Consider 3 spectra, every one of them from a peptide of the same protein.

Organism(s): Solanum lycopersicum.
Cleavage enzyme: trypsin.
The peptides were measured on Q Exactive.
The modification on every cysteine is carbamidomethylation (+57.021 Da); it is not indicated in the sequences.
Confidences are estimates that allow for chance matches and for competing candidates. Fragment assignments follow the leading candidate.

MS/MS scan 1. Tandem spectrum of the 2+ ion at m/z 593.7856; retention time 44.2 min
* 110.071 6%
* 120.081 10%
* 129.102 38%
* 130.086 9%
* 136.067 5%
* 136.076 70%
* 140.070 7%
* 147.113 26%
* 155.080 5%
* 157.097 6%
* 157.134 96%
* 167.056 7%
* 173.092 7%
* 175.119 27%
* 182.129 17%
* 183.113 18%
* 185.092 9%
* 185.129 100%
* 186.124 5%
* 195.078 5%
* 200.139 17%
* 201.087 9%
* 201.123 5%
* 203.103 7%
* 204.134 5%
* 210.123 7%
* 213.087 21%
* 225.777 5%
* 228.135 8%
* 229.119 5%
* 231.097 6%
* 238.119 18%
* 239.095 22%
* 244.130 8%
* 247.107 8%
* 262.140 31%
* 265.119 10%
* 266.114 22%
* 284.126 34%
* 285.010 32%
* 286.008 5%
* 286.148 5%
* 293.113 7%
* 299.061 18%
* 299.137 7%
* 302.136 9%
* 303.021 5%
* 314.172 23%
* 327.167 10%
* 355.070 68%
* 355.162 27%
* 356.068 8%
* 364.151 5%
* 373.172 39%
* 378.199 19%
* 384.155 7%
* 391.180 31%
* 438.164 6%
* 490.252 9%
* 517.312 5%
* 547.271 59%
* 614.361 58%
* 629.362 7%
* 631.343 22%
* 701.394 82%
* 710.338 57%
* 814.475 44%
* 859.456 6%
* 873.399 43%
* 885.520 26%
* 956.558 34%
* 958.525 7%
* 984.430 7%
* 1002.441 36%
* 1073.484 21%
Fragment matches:
mz,ion
129.102,y(1)-H2O
130.086,y(1)-NH3
136.076,imm Y
147.113,y(1)
157.097,internal GV
157.134,a(2)
173.092,internal AE-CO
185.129,b(2)
201.087,internal AE
201.123,internal VE-CO
229.119,internal VE
244.130,y(2)-H2O
262.140,y(2)
265.119,internal EY-CO
293.113,internal EY
314.172,b(3)
364.151,internal AEY
373.172,y(3)-H2O
384.155,internal YYG
391.180,y(3)
490.252,y(4)
547.271,y(5)
710.338,y(6)
873.399,y(7)
984.430,y(8)-H2O
1002.441,y(8)
1073.484,y(9)
Suggested sequence: LAEYYGVEDK (very strong)
Looks chimeric with: ETAALSPTLQR, 2+, precursor 593.83. Ions: y(1) 175.119, b(2) 231.097, b(3) 302.136, y(4) 517.312, y(5) 614.361, y(6) 701.394, y(7) 814.475, y(8) 885.520, y(9) 956.558

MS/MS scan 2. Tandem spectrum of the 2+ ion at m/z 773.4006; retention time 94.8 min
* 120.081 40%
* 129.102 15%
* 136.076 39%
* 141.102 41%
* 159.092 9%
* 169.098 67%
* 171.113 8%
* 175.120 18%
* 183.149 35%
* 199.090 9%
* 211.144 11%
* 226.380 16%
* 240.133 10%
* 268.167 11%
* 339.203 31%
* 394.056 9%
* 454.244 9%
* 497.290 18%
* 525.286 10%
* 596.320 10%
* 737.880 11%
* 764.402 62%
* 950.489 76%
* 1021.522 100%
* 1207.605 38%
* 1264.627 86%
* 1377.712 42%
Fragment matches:
mz,ion
120.081,imm F
141.102,a(2)
159.092,imm W
169.098,b(2)
171.113,internal IG
175.120,y(1)
183.149,internal PI-CO
211.144,internal PI
268.167,internal PIG
339.203,b(4)
454.244,internal PIGW
497.290,a(5)
525.286,b(5)
596.320,b(6)
737.880,y(12)^2+
764.402,y(6)
950.489,y(7)
1021.522,y(8)
1207.605,y(9)
1264.627,y(10)
1377.712,y(11)
Suggested sequence: APIGWAWSLNQFR (very strong)

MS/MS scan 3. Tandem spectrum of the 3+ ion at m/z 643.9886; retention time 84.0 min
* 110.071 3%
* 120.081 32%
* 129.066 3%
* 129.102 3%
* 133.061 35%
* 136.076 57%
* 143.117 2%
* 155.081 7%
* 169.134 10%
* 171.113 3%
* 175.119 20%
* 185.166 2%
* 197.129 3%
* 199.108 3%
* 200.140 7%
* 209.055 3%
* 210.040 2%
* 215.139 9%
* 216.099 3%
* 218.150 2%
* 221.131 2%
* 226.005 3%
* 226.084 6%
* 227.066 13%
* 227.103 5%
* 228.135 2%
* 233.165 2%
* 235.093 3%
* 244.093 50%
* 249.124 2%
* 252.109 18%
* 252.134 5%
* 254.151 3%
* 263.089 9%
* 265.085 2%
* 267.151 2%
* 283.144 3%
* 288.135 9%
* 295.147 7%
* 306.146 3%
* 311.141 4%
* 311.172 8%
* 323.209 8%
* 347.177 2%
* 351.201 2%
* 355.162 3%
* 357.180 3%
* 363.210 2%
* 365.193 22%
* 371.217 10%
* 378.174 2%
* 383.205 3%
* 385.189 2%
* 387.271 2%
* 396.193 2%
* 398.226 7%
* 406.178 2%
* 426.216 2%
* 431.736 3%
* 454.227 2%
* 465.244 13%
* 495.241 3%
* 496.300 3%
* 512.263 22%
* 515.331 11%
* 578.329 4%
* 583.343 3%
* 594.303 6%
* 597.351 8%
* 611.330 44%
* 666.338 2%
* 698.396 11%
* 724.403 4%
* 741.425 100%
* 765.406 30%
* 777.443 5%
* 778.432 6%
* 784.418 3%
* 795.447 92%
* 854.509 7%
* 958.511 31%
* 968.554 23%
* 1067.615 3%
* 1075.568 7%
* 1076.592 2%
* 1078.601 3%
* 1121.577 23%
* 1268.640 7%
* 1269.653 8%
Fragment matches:
mz,ion
110.071,imm H
120.081,imm F
136.076,imm Y
143.117,internal IG-CO
171.113,internal IG
175.119,y(1)
199.108,internal PT
216.099,a(2)
221.131,internal TF-CO
226.084,b(2)-H2O
227.066,b(2)-NH3
244.093,b(2)
249.124,internal TF
283.144,internal FY-CO
288.135,internal GTF-H2O
295.147,y(2)-NH3
306.146,internal GTF
311.141,internal FY
357.180,b(3)
396.193,b(4)-H2O
398.226,y(7)^2+
496.300,y(4)
597.351,y(5)
698.396,y(6)
777.443,y(7)-H2O
778.432,y(7)-NH3
795.447,y(7)
958.511,y(8)
1121.577,y(9)
1268.640,y(10)
1269.653,y(10) isotope
Suggested sequence: DQIGTFFYYPTTALHR (very strong)
Looks chimeric with: NHLFVPGPVNIPEQVLR, 3+, precursor 643.70. Ions: b(2) 252.109, b(3) 365.193, y(3) 387.271, b(4) 512.263, y(4) 515.331, b(5) 611.330, y(6) 741.425, b(7) 765.406, y(7) 854.509, y(8) 968.554, y(9) 1067.615, b(10) 1075.568

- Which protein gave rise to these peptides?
  L-ascorbate oxidase homolog (A0A3Q7FL37).

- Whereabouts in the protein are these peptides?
  DQIGTFFYYPTTALHR (118-133), APIGWAWSLNQFR (313-325), LAEYYGVEDK (386-395).

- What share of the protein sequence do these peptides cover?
  covered=39; length=556 residues; coverage=7%